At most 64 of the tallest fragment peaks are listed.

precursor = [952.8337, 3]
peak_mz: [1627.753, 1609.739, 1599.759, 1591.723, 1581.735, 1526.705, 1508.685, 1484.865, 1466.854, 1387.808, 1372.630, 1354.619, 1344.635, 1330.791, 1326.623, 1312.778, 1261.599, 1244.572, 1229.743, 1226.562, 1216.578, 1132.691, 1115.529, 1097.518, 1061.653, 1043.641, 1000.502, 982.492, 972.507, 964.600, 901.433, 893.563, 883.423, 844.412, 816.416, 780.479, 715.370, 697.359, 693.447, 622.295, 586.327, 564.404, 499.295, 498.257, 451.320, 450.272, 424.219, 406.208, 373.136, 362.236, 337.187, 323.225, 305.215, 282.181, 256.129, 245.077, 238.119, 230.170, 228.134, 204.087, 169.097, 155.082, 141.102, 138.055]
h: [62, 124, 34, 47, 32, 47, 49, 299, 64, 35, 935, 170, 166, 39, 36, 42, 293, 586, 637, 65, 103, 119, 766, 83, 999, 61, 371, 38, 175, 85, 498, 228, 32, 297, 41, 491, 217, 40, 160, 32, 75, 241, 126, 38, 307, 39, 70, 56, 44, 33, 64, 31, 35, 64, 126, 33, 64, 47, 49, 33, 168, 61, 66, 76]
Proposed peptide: [TMTpro]-GHSEEGVDEQPGTPAPALSELK[TMTpro] (confidence 99%)
Error: -0.2 ppm
Backbone bonds with an ion: 21 of 21
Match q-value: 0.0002
Neutral mass: 2855.479 Da
Residues the ladder does not order: none
Ion assignments: 141.102 [internal PA-CO], 155.082 [internal PG], 169.097 [internal PA], 238.119 [internal PGT-H2O], 245.077 [internal DE], 256.129 [internal PGT], 282.181 [internal PAL], 305.215 [tag ion], 337.187 [internal PAPA], 362.236 [b1], 373.136 [internal DEQ], 424.219 [internal PGTPA], 450.272 [internal PAPAL], 451.320 [y1], 498.257 [internal PALSE], 499.295 [b2], 564.404 [y2], 586.327 [b3], 693.447 [y3], 697.359 [b4-H2O], 715.370 [b4], 780.479 [y4], 816.416 [a5], 844.412 [b5], 883.423 [b6-H2O], 893.563 [y5], 901.433 [b6], 964.600 [y6], 972.507 [a7], 982.492 [b7-H2O], 1000.502 [b7], 1043.641 [y7-H2O], 1061.653 [y7], 1097.518 [b8-H2O], 1115.529 [b8], 1132.691 [y8], 1216.578 [a9], 1226.562 [b9-H2O], 1229.743 [y9], 1244.572 [b9], 1312.778 [y10-H2O], 1330.791 [y10], 1344.635 [a10], 1354.619 [b10-H2O], 1372.630 [b10], 1387.808 [y11], 1466.854 [y12-H2O], 1484.865 [y12], 1508.685 [b12-H2O], 1526.705 [b12], 1599.759 [a13], 1609.739 [b13-H2O], 1627.753 [b13]

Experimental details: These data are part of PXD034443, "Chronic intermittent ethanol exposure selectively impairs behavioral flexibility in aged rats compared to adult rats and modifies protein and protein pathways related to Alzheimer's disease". The biological material was derived from Rattus norvegicus. Experimental condition: material: hippocampus; time: young adult (8 weeks old at start); tmt mix: ethanol gavage and water gavage rats; fraction: 14. Digestion enzyme: trypsin. Measurements were performed with Q Exactive HF as the instrument.